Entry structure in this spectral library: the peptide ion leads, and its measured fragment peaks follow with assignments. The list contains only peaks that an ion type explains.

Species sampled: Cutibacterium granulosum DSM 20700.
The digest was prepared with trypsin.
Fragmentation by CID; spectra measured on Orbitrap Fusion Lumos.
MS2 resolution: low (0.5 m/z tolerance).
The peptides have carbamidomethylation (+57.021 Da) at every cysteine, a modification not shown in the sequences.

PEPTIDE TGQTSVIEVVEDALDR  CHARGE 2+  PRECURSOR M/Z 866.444
403.15:174 <y3>;
474.19:163 <y4>;
475.30:200 <b5>;
556.26:531 <b6-H2O>;
574.19:247 <b6>;
589.32:517 <y5>;
629.49:155 <y11++>;
669.37:152 <b7-H2O>;
687.33:206 <b7>;
718.27:644 <y6>;
719.40:381 <y6 isotope>;
817.41:510 <y7>;
857.69:133 <parent-H2O++>;
897.50:161 <b9-H2O>;
915.47:236 <b9>;
916.65:576 <y8>;
917.65:218 <y8 isotope>;
1014.60:395 <b10>;
1015.64:217 <b10 isotope>;
1045.60:592 <y9>;
1046.47:404 <y9 isotope>;
1158.60:999 <y10>;
1257.83:231 <y11>;
1258.82:323 <b12>;
1445.73:185 <y13>;
1446.88:170 <y13 isotope>
Est. probability: 99%

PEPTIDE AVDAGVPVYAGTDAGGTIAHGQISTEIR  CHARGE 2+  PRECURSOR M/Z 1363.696
605.47:129 <y5>;
718.37:181 <y6>;
844.54:140 <a9>;
903.55:567 <y8>;
1040.59:316 <y9>;
1107.54:365 <y22++>;
1111.57:585 <y10>;
1112.73:386 <y10 isotope>;
1221.36:426 <y25++>;
1365.75:159 <y13-NH3>;
1382.86:114 <y13>;
1439.87:312 <y14>;
1440.83:320 <y14 isotope>;
1510.89:999 <y15>;
1511.97:853 <y15 isotope>;
1783.99:213 <y18>;
1855.02:121 <y19>
Est. probability: 99%

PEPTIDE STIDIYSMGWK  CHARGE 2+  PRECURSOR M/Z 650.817
284.19:283 <b3-H2O>;
390.23:302 <y3>;
399.12:140 <b4-H2O>;
417.19:320 <b4>;
500.43:219 <y8++>;
502.32:212 <a5>;
512.30:250 <b5-H2O>;
521.38:129 <y4>;
530.22:550 <b5>;
531.24:183 <b5 isotope>;
608.27:622 <y5>;
609.35:214 <y5 isotope>;
642.11:761 <parent-H2O++>;
675.27:174 <b6-H2O>;
693.39:148 <b6>;
771.46:999 <y6>;
772.42:573 <y6 isotope>;
884.47:409 <y7>;
885.60:158 <y7 isotope>;
999.50:619 <y8>;
1112.62:293 <y9>;
1154.55:250 <b10>;
1155.69:127 <b10 isotope>
Est. probability: 99%